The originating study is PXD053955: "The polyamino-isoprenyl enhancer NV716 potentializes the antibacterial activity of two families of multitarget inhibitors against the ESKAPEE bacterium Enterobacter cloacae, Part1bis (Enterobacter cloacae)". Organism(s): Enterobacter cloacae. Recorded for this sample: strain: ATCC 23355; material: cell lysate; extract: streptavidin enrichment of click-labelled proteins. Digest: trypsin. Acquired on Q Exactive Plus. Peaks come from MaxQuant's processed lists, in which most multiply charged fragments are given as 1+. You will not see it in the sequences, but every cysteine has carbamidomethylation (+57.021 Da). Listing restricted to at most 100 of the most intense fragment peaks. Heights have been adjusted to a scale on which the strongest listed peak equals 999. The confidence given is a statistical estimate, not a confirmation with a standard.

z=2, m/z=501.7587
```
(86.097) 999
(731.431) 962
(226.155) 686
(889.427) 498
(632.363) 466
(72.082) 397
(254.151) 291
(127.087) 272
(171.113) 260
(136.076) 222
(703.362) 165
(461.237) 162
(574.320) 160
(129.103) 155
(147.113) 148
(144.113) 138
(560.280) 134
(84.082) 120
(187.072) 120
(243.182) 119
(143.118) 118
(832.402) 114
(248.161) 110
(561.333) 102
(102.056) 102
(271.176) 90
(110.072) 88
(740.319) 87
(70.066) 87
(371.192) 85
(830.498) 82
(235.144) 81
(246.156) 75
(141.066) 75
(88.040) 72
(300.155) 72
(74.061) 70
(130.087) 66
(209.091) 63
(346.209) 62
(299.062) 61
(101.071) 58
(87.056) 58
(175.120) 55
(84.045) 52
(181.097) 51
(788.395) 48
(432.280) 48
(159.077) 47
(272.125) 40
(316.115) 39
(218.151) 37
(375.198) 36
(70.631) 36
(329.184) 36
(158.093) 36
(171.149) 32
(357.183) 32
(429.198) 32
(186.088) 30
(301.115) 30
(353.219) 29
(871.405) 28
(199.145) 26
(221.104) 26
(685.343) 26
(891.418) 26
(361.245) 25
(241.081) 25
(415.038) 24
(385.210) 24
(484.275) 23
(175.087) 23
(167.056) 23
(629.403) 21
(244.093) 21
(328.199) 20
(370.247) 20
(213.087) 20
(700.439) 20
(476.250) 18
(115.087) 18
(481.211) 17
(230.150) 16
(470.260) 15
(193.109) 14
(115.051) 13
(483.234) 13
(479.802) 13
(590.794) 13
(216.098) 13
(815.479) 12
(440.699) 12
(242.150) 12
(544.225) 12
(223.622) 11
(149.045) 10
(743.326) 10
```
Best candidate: LGEELDQAK
Conf.: 99%
Theoretical neutral mass: 1001.5029 Da
Precursor error: -0.1 ppm
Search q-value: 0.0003
Protein: Serine--tRNA ligase (serS, A0A7H8UIK7)
Position in protein: 78-86
Protein's organism: Enterobacter cloacae
Neutral mass: 1001.503 Da
Interpreted peaks: 86.097 = imm L/I | 889.427 = y8 | 171.113 = b2 | 703.362 = y6 | 461.237 = y4 | 574.320 = y5 | 129.103 = y1-H2O | 147.113 = y1 | 84.082 = imm K-NH3 | 143.118 = a2 | 832.402 = y7 | 102.056 = imm E | 88.040 = imm D | 300.155 = b3 | 130.087 = y1-NH3 | 346.209 = y3 | 101.071 = imm Q | 84.045 = imm E-H2O | 316.115 = internal-GEE | 218.151 = y2 | 329.184 = y3-NH3 | 429.198 = b4 | 328.199 = y3-H2O